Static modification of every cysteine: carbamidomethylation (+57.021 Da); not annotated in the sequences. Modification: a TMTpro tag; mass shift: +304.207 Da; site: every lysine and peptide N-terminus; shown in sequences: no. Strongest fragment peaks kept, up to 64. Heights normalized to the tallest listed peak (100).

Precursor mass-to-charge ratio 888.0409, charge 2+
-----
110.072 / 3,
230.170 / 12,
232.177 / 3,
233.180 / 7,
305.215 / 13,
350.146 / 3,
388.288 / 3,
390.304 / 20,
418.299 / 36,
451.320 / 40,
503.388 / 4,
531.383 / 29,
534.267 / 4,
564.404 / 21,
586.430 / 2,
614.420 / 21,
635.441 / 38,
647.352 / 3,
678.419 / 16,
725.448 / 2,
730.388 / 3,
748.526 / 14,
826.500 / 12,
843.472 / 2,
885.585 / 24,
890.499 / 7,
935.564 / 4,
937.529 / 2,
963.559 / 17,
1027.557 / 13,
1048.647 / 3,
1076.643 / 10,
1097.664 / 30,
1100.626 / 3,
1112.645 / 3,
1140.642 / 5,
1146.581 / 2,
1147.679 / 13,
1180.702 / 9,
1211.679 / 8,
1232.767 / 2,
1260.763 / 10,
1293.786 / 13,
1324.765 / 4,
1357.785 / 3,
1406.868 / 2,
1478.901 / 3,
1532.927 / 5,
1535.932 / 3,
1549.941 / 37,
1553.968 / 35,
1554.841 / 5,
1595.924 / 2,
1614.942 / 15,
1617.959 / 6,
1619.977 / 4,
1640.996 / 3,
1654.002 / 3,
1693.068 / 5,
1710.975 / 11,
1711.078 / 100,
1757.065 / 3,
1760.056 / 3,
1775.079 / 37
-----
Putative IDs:
- ILM[Oxidation]PDHIAIK 99%
Modifications: oxidation on M3
Mass error: +0.0 ppm
Bonds covered: 8 of 9
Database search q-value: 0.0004
Organism: Python bivittatus
Observed mass: 1774.067 Da
Order not shown by the fragments: P4-D5
Identified fragments:
ion	m/z
y1	451.320
y2	564.404
y3	635.441
y4	748.526
y5	885.585
y7	1097.664
y9	1357.785
b1	418.299
b2	531.383
b3	678.419
b5	890.499
b6	1027.557
b7	1140.642
b8	1211.679
b9	1324.765
y8-CH4SO	1180.702
y9-CH4SO	1293.786
b3-CH4SO	614.420
b5-CH4SO	826.500
b6-CH4SO	963.559
b7-CH4SO	1076.643
b8-CH4SO	1147.679
b9-CH4SO	1260.763
a1	390.304
a2	503.388
a7	1112.645
precursor	1775.079
internal PDH	350.146
internal PDHIA	534.267
internal PDHIAI	647.352
immonium H	110.072
cleaved tag	305.215

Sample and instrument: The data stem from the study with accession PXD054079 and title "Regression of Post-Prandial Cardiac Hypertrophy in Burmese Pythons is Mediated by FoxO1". The sample was taken from Python bivittatus. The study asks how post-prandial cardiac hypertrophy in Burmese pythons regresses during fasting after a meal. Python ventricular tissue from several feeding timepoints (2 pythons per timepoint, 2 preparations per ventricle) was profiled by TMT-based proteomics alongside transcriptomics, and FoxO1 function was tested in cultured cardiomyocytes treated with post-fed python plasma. The sample: material: heart ventricle tissue; mixed: pooled feeding timepoints (TMT multiplex). The protease used was trypsin. For these measurements the instrument was Q Exactive HF-X. These are deconvoluted peaks, so an ion of higher charge, the precursor included, can appear at its 1+ m/z.